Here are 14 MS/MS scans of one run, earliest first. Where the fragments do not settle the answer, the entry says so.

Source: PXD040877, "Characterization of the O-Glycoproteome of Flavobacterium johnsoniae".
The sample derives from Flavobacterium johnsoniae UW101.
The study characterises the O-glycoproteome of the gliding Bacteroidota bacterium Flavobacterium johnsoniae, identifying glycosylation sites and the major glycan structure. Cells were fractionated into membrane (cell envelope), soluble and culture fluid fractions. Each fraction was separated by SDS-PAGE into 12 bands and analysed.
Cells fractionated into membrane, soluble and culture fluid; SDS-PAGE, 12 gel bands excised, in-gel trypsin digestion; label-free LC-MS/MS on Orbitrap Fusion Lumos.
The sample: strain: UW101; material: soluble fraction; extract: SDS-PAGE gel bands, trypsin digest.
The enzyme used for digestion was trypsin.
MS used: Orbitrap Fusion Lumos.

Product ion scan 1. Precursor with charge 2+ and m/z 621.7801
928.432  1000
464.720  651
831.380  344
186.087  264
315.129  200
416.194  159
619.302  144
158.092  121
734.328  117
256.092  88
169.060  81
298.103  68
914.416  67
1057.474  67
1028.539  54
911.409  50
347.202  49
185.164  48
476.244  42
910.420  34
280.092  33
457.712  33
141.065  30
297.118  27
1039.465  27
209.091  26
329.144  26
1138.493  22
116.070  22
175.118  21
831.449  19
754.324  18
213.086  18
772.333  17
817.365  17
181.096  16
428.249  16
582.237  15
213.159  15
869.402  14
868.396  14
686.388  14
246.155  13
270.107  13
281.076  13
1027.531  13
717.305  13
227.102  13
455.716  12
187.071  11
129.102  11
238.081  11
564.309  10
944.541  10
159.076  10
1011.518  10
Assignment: NAEPPDE(me)ETAR, 90%
Matched intensity: 84%
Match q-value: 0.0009
Source protein: DNA-directed RNA polymerase subunit beta (rpoB, A5FIJ3)
Residues: 332-342
Observed mass: 1241.546 Da
Annotation: a2 = 158.092 | b2-NH3 = 169.060 | y1 = 175.118 | b2 = 186.087 | internal EP-H2O = 209.091 | internal PD = 213.086 | internal EP = 227.102 | y2 = 246.155 | b3-H2O = 297.118 | b3-NH3 = 298.103 | b3 = 315.129 | y3 = 347.202 | y7 2+ = 416.194 | y8-H2O 2+ = 455.716 | y8 2+ = 464.720 | y4 = 476.244 | internal PPDE(me)E = 582.237 | y5 = 619.302 | y6-NH3 = 717.305 | y6 = 734.328 | y7 = 831.380 | y8-H2O = 910.420 | y8-NH3 = 911.409 | y8 = 928.432 | y9-H2O = 1039.465 | y9 = 1057.474

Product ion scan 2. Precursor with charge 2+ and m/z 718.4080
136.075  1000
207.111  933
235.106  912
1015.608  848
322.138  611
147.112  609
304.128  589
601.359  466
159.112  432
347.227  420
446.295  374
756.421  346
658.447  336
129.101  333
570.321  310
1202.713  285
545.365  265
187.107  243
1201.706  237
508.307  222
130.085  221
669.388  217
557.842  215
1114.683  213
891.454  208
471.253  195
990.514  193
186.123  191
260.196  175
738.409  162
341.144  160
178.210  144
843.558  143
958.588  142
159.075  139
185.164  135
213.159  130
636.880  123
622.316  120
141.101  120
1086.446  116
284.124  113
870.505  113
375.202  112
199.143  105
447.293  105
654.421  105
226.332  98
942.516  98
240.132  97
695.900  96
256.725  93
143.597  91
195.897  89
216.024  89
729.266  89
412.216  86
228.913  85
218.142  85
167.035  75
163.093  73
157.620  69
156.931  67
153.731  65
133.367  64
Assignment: YASVGDK(cam)IVVSIK, 75%
Observed mass: 1434.801 Da
Annotation: y1-H2O = 129.101 | y1-NH3 = 130.085 | immonium Y = 136.075 | y1 = 147.112 | internal AS = 159.075 | internal SV-CO = 159.112 | internal IV-CO = 185.164 | internal SV = 187.107 | internal VV = 199.143 | a2 = 207.111 | internal IV = 213.159 | b2 = 235.106 | y2 = 260.196 | b3-H2O = 304.128 | b3 = 322.138 | y3 = 347.227 | y4 = 446.295 | internal GDK(cam)I = 471.253 | y9 2+ = 508.307 | y5 = 545.365 | y10 2+ = 557.842 | y11 2+ = 601.359 | y12 2+ = 636.880 | y6 = 658.447 | y7 = 843.558 | b8 = 891.454 | y8 = 958.588 | b9 = 990.514 | y9 = 1015.608 | y10 = 1114.683 | y11 = 1201.706 | y11 isotope = 1202.713

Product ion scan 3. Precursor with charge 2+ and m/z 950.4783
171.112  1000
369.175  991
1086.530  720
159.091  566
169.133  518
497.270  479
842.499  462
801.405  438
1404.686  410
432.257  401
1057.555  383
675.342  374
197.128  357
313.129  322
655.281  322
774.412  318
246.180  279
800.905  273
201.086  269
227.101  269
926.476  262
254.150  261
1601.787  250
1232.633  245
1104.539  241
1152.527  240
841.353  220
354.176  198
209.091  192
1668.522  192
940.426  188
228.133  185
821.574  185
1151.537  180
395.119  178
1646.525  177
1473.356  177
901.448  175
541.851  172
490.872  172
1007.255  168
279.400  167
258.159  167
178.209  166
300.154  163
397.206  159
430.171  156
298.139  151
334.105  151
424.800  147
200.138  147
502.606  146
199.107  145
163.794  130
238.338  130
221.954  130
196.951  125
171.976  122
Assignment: VAEPVGDKW(ox)QVNEWVK, 70%
Observed mass: 1898.942 Da
Annotation: immonium W = 159.091 | b2 = 171.112 | y2 = 246.180 | internal PVG = 254.150 | internal AEP = 298.139 | b3 = 300.154 | internal PVGD = 369.175 | b4 = 397.206 | internal NEW = 430.171 | y3 = 432.257 | internal PVGDK = 497.270 | y5 = 675.342 | y6 = 774.412 | y13 2+ = 800.905 | y13 2+ isotope = 801.405 | y8-H2O = 1086.530 | y8 = 1104.539 | y9 = 1232.633 | y11 = 1404.686

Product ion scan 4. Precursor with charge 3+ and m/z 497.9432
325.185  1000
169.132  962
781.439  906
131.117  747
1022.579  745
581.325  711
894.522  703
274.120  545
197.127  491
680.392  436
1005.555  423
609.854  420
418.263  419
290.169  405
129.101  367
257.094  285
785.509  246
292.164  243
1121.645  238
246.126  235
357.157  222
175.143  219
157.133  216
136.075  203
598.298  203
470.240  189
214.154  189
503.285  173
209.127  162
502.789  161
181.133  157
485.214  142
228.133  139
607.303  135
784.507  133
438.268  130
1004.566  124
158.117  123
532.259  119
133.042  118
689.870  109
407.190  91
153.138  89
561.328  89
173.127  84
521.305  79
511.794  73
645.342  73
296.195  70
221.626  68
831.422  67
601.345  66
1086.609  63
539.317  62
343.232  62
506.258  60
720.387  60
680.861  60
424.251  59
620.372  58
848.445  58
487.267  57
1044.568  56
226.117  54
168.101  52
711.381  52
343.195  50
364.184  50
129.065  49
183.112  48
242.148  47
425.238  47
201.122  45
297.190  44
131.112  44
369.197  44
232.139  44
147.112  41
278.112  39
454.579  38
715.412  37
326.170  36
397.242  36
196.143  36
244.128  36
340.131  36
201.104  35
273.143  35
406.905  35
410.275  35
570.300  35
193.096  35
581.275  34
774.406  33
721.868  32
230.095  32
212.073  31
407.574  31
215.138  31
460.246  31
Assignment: IC(cam)PVQITVYKDK(me2), 90%
Matched intensity: 74%
Source protein: Large ribosomal subunit protein uL11 (rplK, A5FIK2)
Residues: 53-64
Observed mass: 1490.808 Da
Annotation: immonium C(cam) = 133.042 | immonium Y = 136.075 | y1-H2O = 157.133 | y1-NH3 = 158.117 | internal PV-CO = 169.132 | y1 = 175.143 | internal PV = 197.127 | y3-NH3 2+ = 201.122 | internal QI-CO = 214.154 | internal IT = 215.138 | internal VQ = 228.133 | internal QI = 242.148 | internal KD = 244.128 | a2 = 246.126 | y2-NH3 = 273.143 | b2 = 274.120 | y2 = 290.169 | internal YK = 292.164 | internal PVQ = 325.185 | internal QIT = 343.195 | internal C(cam)PV = 357.157 | internal TVY = 364.184 | y10 3+ = 406.905 | internal YKD = 407.190 | y3 = 418.263 | internal PVQI = 438.268 | y11 3+ = 460.246 | b4 = 470.240 | internal C(cam)PVQ = 485.214 | y8-H2O 2+ = 502.789 | y8-NH3 2+ = 503.285 | internal VYKD = 506.258 | y8 2+ = 511.794 | internal PVQIT = 539.317 | y9 2+ = 561.328 | a5 = 570.300 | b5-NH3 = 581.275 | y4 = 581.325 | b5 = 598.298 | y10-NH3 2+ = 601.345 | y10 2+ = 609.854 | y5 = 680.392 | y11-H2O 2+ = 680.861 | y11 2+ = 689.870 | b6 = 711.381 | y6 = 781.439 | y7 = 894.522 | y8-H2O = 1004.566 | y8-NH3 = 1005.555 | y8 = 1022.579 | y9 = 1121.645

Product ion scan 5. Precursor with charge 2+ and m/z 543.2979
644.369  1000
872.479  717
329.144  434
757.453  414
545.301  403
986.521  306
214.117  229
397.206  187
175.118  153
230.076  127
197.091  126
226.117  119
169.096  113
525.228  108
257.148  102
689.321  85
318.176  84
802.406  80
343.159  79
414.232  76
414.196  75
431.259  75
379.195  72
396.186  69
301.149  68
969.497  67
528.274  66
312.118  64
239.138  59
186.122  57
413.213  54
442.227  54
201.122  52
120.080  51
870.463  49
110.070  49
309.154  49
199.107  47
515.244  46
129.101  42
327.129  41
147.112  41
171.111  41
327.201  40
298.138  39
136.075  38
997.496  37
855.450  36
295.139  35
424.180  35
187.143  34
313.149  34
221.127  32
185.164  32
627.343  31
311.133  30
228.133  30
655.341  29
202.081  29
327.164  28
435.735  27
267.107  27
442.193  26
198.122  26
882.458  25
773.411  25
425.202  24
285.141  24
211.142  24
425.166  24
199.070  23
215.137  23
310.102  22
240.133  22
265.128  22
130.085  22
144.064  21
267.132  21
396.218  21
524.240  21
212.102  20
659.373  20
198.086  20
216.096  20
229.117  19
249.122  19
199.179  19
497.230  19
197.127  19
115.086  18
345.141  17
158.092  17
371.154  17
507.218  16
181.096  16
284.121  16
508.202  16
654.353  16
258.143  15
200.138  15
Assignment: VNDIVNLE(me)R, 90%
Matched intensity: 67%
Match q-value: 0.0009
Source protein: Riboflavin synthase (Fjoh_0650, A5FM93)
Residues: 76-84
Observed mass: 1084.581 Da
Annotation: y1-NH3 = 158.092 | y1 = 175.118 | a2 = 186.122 | b2-NH3 = 197.091 | internal NL-CO = 200.138 | internal DI-CO = 201.122 | internal ND-CO = 202.081 | b2 = 214.117 | internal NL = 228.133 | internal DI = 229.117 | internal ND = 230.076 | internal LE(me)-H2O = 239.138 | internal LE(me) = 257.148 | a3 = 301.149 | b3-H2O = 311.133 | b3-NH3 = 312.118 | y2 = 318.176 | internal IVN = 327.201 | b3 = 329.144 | internal NDI = 343.159 | y3-NH3 = 414.232 | b4-NH3 = 425.202 | y3 = 431.259 | b4 = 442.227 | y4-NH3 = 528.274 | y4 = 545.301 | y5-NH3 = 627.343 | y5 = 644.369 | b6 = 655.341 | y6 = 757.453 | y7-NH3 = 855.450 | y7 = 872.479 | y8-NH3 = 969.497 | y8 = 986.521

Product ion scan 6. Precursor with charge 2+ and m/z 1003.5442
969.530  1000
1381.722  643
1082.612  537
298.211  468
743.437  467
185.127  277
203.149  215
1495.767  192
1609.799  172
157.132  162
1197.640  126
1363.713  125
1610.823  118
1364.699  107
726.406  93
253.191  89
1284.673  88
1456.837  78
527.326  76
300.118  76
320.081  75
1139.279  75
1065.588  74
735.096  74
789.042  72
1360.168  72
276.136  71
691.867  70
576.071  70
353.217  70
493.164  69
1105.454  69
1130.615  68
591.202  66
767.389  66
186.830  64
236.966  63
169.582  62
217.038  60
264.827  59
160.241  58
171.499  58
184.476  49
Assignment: ALIVNNPSDLPEPSKLDR(me2), 90%
Matched intensity: 73%
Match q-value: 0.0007
Source protein: Elongation factor 4 (lepA, A5FLU8)
Residues: 382-399
Observed mass: 2005.074 Da
Annotation: a2 = 157.132 | b2 = 185.127 | y1 = 203.149 | b3 = 298.211 | internal PSD = 300.118 | y6-NH3 = 726.406 | y6 = 743.437 | y8 = 969.530 | y9-NH3 = 1065.588 | y9 = 1082.612 | y10 = 1197.640 | y11 = 1284.673 | y12-H2O = 1363.713 | y12-NH3 = 1364.699 | y12 = 1381.722 | y13 = 1495.767 | y14 = 1609.799

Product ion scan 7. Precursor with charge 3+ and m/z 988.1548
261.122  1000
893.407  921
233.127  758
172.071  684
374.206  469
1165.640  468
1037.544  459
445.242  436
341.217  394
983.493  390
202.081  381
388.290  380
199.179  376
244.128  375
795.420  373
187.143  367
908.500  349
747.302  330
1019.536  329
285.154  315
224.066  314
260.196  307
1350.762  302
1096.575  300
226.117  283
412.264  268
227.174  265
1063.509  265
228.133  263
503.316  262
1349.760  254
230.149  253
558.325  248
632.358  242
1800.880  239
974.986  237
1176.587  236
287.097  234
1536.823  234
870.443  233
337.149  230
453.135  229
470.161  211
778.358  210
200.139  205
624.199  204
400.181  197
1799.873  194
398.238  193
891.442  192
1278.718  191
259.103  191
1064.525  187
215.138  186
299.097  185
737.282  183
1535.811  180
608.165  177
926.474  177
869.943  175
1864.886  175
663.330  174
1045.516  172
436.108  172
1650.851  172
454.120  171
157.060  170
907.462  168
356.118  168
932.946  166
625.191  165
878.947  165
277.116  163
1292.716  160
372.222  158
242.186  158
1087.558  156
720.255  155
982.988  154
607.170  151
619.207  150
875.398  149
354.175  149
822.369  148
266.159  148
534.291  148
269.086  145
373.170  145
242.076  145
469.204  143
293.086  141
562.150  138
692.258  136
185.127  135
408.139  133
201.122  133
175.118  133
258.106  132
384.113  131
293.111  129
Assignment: GNSNNGNILINSNN(deam)GEALKELYEDKIK, 90%
Matched intensity: 35%
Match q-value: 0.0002
Source protein: Transcriptional regulator, XRE family (Fjoh_4208, A5FC55)
Residues: 80-106
Observed mass: 2961.443 Da
Annotation: b2 = 172.071 | b3-NH3 = 242.076 | y2-H2O = 242.186 | internal GEA = 258.106 | b3 = 259.103 | y2 = 260.196 | internal GNI = 285.154 | internal NN(deam)G = 287.097 | internal NIL = 341.217 | b4-NH3 = 356.118 | internal EDK = 373.170 | y3 = 388.290 | internal GNIL = 398.238 | internal YED = 408.139 | b5-NH3 = 470.161 | y4 = 503.316 | internal KELY = 534.291 | y5 = 632.358 | y6 = 795.420 | y7 = 908.500 | y16 2+ = 926.474 | y17 2+ = 983.493 | y8-H2O = 1019.536 | y8 = 1037.544 | y19-H2O 2+ = 1087.558 | y19 2+ = 1096.575 | y9 = 1165.640 | y10 = 1278.718 | y11 = 1349.760 | y11 isotope = 1350.762 | y13 = 1535.811 | y13 isotope = 1536.823 | y14 = 1650.851

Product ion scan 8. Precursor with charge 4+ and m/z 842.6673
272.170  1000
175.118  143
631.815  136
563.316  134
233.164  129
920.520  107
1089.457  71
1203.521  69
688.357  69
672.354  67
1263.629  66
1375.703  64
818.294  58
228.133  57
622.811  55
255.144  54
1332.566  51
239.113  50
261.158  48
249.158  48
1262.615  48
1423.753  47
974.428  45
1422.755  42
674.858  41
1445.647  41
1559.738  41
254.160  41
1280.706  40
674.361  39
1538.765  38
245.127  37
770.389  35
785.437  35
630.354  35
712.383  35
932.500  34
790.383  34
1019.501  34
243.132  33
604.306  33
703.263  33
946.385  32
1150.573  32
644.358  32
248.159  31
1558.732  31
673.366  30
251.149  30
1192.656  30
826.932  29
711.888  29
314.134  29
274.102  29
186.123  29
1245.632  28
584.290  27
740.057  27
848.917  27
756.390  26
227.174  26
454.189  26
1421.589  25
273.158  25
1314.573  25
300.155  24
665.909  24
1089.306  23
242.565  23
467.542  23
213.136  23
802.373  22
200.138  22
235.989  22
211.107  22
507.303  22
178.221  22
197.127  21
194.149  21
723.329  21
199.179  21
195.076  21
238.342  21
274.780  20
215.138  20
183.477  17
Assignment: INIGHHLFGESGLYILEGSIKN(deam)GEHTYDPR, 40%
Observed mass: 3366.640 Da
Annotation: y1 = 175.118 | internal IL-CO = 199.179 | a2 = 200.138 | b2-NH3 = 211.107 | internal LE-CO = 215.138 | internal IL = 227.174 | b2 = 228.133 | internal LF-CO = 233.164 | internal HT = 239.113 | internal LE = 243.132 | internal HL = 251.149 | y2-H2O = 254.160 | y2-NH3 = 255.144 | internal LF = 261.158 | y2 = 272.170 | internal GES = 274.102 | internal LEG = 300.155 | b12-H2O 2+ = 622.811 | b12 2+ = 631.815 | a6 = 644.358 | b6 = 672.354 | b13 2+ = 688.357 | b7 = 785.437 | y14 2+ = 802.373 | b8 = 932.500 | y8 = 974.428 | y9 = 1089.457 | b12 = 1262.615 | b12 isotope = 1263.629 | b13 = 1375.703 | b14 = 1538.765

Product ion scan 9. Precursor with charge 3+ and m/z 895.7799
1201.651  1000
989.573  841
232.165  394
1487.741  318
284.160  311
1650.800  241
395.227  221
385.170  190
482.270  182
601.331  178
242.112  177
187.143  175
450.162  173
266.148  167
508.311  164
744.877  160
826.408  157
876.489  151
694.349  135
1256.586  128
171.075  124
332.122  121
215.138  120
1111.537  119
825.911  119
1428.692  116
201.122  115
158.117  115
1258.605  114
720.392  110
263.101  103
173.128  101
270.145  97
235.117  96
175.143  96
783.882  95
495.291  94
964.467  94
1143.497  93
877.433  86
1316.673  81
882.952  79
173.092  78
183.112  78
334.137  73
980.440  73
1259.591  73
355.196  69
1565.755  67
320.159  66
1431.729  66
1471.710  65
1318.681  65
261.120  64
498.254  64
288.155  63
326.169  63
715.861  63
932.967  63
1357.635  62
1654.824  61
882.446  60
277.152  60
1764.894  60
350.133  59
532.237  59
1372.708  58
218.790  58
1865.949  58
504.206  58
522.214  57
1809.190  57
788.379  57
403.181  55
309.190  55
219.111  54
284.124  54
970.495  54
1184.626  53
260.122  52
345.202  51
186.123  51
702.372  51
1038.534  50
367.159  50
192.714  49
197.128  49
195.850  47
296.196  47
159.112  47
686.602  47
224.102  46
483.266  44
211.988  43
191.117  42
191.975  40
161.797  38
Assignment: not identified
Observed mass: 2684.318 Da

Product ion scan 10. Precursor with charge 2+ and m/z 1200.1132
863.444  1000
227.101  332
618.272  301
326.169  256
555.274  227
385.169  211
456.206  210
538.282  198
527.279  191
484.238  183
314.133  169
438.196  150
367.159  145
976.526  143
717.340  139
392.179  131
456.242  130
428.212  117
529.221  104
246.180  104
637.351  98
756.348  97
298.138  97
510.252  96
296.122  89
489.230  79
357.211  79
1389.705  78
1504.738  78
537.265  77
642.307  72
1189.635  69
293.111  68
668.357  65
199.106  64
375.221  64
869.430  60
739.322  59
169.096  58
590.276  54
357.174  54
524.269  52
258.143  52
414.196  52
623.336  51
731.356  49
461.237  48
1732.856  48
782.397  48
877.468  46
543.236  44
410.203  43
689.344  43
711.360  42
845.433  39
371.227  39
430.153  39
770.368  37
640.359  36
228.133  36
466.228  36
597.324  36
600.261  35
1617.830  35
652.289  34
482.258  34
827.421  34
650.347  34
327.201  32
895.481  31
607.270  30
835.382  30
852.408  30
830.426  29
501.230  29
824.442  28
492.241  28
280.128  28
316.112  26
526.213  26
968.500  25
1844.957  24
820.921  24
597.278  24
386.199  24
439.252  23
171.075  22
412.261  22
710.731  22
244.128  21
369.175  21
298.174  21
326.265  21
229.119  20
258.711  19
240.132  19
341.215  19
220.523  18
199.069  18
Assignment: APESAVINIDGE(me)NVIPEVYEVK, 85%
Matched intensity: 78%
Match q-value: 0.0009
Source protein: Glucose-6-phosphate isomerase (pgi, A5FLZ7)
Residues: 104-125
Observed mass: 2398.212 Da
Annotation: b2 = 169.096 | internal PE-CO = 199.106 | internal PE = 227.101 | internal IN = 228.133 | internal SAV-H2O = 240.132 | y2 = 246.180 | internal SAV = 258.143 | b3-H2O = 280.128 | internal YE = 293.111 | internal PES-H2O = 296.122 | b3 = 298.138 | internal PES = 314.133 | internal DGE(me) = 316.112 | internal PEV = 326.169 | internal VIN = 327.201 | internal INI = 341.215 | a4 = 357.174 | y3-H2O = 357.211 | b4-H2O = 367.159 | internal SAVI = 371.227 | y3 = 375.221 | b4 = 385.169 | internal EVY = 392.179 | internal GE(me)NV = 414.196 | a5 = 428.212 | internal DGE(me)N = 430.153 | b5-H2O = 438.196 | internal VIPE = 439.252 | b5 = 456.206 | internal INID = 456.242 | internal PESAV = 484.238 | internal PEVY = 489.230 | a6 = 527.279 | b6-H2O = 537.265 | y4 = 538.282 | b6 = 555.274 | internal PESAVI = 597.324 | internal PEVYE = 618.272 | y5 = 637.351 | a7 = 640.359 | b7-H2O = 650.347 | b7 = 668.357 | internal PEVYEV = 717.340 | b8 = 782.397 | y7-H2O = 845.433 | y7 = 863.444 | b9-H2O = 877.468 | b9 = 895.481 | y8 = 976.526 | y10 = 1189.635 | y12 = 1389.705 | y13 = 1504.738 | y14 = 1617.830 | y16 = 1844.957

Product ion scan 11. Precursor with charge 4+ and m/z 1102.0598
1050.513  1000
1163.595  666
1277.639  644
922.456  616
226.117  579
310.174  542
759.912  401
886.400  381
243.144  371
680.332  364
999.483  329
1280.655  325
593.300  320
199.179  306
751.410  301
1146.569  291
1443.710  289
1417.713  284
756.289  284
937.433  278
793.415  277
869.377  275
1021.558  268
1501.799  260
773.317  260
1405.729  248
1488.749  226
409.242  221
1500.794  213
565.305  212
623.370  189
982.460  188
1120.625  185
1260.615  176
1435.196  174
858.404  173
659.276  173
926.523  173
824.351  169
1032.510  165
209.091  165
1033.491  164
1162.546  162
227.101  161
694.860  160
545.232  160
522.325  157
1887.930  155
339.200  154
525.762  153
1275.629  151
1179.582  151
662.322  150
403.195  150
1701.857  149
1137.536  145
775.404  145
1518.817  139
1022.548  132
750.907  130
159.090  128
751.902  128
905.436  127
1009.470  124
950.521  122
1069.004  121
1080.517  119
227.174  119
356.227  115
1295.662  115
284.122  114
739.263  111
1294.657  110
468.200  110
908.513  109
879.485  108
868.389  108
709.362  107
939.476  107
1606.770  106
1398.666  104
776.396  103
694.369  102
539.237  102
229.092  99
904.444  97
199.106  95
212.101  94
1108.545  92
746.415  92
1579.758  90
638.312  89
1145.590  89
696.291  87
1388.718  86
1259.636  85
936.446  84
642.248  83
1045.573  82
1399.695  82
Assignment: ILDNHSLEQLNKIPEGFN(deam)NNIIWNVAHC(cam)VAAQQTLVYK, 40% / ILDNHSLEQLNKIPEGFNNN(deam)IIWNVAHC(cam)VAAQQTLVYK, 20% / ILDNHSLEQLNKIPEGFNNNIIWNVAHC(cam)VAAQQTLVYK at M+1, 15% / ILDNHSLEQLNKIPEGFNN(deam)NIIWNVAHC(cam)VAAQQTLVYK, 10%
A deamidated peptide is hard to tell from a heavier isotope of the unmodified one.
Source protein: DinB-like domain-containing protein (Fjoh_0739, A5FM01)
Residues: 18-55
Observed mass: 4404.210 Da
Annotation for the first candidate: immonium W = 159.090 | internal PE-CO = 199.106 | a2 = 199.179 | internal PE-H2O = 209.091 | internal PE = 227.101 | b2 = 227.174 | internal NN = 229.092 | internal NK = 243.144 | internal PEG = 284.122 | y2 = 310.174 | internal LNK = 356.227 | y3 = 409.242 | internal VAHC(cam) = 468.200 | y4 = 522.325 | b9 2+ = 525.762 | a5 = 565.305 | b5 = 593.300 | y5 = 623.370 | b6-H2O = 662.322 | b6 = 680.332 | b12-H2O 2+ = 694.369 | b12-NH3 2+ = 694.860 | y12 2+ = 709.362 | b13-H2O 2+ = 750.907 | b13 2+ = 759.912 | b7-H2O = 775.404 | b7-NH3 = 776.396 | b7 = 793.415 | y7 = 879.485 | b8-H2O = 904.444 | b8-NH3 = 905.436 | b8 = 922.456 | y8 = 950.521 | y9 = 1021.558 | b18 2+ = 1032.510 | b9-NH3 = 1033.491 | b9 = 1050.513 | y10 = 1120.625 | b10-H2O = 1145.590 | b20 2+ = 1146.569 | b10 = 1163.595 | b22 2+ = 1259.636 | b11-NH3 = 1260.615 | b11 = 1277.639 | y11 = 1280.655 | b12-NH3 = 1388.718 | y12-H2O = 1399.695 | b12 = 1405.729 | y12 = 1417.713 | y25-H2O 2+ = 1435.196 | y13 = 1488.749 | b13-H2O = 1500.794 | b13-NH3 = 1501.799 | b13 = 1518.817 | y15 = 1701.857 | y16 = 1887.930

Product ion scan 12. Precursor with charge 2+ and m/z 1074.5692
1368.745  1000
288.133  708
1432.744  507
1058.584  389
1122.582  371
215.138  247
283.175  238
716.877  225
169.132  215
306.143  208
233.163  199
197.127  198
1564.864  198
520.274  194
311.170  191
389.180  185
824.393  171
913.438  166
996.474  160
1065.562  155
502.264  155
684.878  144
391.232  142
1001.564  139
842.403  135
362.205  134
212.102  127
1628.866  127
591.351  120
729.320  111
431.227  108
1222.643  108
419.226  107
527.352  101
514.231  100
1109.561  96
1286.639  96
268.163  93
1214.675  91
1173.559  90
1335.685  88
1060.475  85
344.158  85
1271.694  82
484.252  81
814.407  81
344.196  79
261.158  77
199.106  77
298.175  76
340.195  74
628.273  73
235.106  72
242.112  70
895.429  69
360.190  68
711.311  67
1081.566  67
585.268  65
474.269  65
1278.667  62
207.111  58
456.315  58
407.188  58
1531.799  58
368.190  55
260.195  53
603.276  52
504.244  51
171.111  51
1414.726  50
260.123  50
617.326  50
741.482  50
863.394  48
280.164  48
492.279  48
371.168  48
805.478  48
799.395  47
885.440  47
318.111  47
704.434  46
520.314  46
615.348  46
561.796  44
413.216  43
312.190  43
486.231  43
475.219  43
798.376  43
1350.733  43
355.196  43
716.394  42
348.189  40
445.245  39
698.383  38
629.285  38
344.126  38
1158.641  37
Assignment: ASFITPVPGGVGPM(diox)TIAM(ox)LLK, 90%
Matched intensity: 58%
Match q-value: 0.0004
Source protein: Bifunctional protein FolD (folD, A5FNE3)
Residues: 261-281
Observed mass: 2147.124 Da
Annotation: internal PGG = 212.102 | y2 = 260.195 | internal TPV-H2O = 280.164 | b3-H2O = 288.133 | internal TPV = 298.175 | b3 = 306.143 | internal VPGG = 311.170 | internal ITP = 312.190 | internal GPM(diox) = 318.111 | internal FIT-H2O = 344.196 | internal SFI = 348.189 | internal FIT = 362.205 | internal PGGVG = 368.190 | a4 = 391.232 | b4 = 419.226 | internal IAM(ox)L = 445.245 | y4-CH4SO = 456.315 | internal PM(diox)TI = 475.219 | a5 = 492.279 | b5-H2O = 502.264 | b5 = 520.274 | y4 = 520.314 | y5-CH4SO = 527.352 | y10 2+ = 561.796 | y5 = 591.351 | b6 = 617.326 | y14-CH4SO 2+ = 684.878 | b7-H2O = 698.383 | y6 = 704.434 | b7 = 716.394 | y14 2+ = 716.877 | y7-CH4SO = 741.482 | y7 = 805.478 | y9-CH4SO = 1001.564 | y10-CH4SO = 1058.584 | y9 = 1065.562 | y10 = 1122.582 | y12-CH4SO = 1214.675 | y13-CH4SO = 1271.694 | y12 = 1278.667 | y13 = 1335.685 | y14-CH4SO = 1368.745 | y14-H2O = 1414.726 | y14 = 1432.744 | y16-CH4SO = 1564.864 | y16 = 1628.866

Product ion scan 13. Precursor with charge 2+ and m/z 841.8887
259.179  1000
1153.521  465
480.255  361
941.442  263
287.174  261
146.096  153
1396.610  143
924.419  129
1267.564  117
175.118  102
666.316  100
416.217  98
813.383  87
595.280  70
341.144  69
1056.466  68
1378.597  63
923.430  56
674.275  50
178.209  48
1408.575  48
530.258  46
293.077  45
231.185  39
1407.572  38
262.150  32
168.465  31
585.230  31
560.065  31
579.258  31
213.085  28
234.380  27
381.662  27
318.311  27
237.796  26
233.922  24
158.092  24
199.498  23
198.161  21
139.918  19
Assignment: (+26)-FLENPDQFADAFSR, 80%
Observed mass: 1681.763 Da
Annotation: a1 = 146.096 | y1-NH3 = 158.092 | y1 = 175.118 | internal PD = 213.085 | a2 = 259.179 | y2 = 262.150 | b2 = 287.174 | internal ENP = 341.144 | b3 = 416.217 | y4 = 480.255 | b4 = 530.258 | y5 = 595.280 | y6 = 666.316 | internal PDQFAD = 674.275 | y7 = 813.383 | y8-H2O = 923.430 | y8-NH3 = 924.419 | y8 = 941.442 | y9 = 1056.466 | y10 = 1153.521 | y11 = 1267.564 | y12-H2O = 1378.597 | y12 = 1396.610

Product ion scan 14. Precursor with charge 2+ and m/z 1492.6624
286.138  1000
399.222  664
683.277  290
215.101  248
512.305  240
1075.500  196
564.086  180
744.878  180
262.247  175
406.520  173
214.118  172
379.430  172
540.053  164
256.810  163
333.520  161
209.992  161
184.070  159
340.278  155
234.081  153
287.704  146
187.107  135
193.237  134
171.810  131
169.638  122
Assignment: DVALLIDGEESWMQDAADELVTEM(ox)MR at M+1, 30% / DVALLIDGEESWMQDAADELVTEMM(ox)R at M+1, 25%
Localization is not certain.
Observed mass: 2983.310 Da (M+1 peak)
Annotation for the first candidate: a2 = 187.107 | b2 = 215.101 | b3 = 286.138 | b4 = 399.222 | b5 = 512.305 | y5 = 683.277 | y9-CH4SO = 1075.500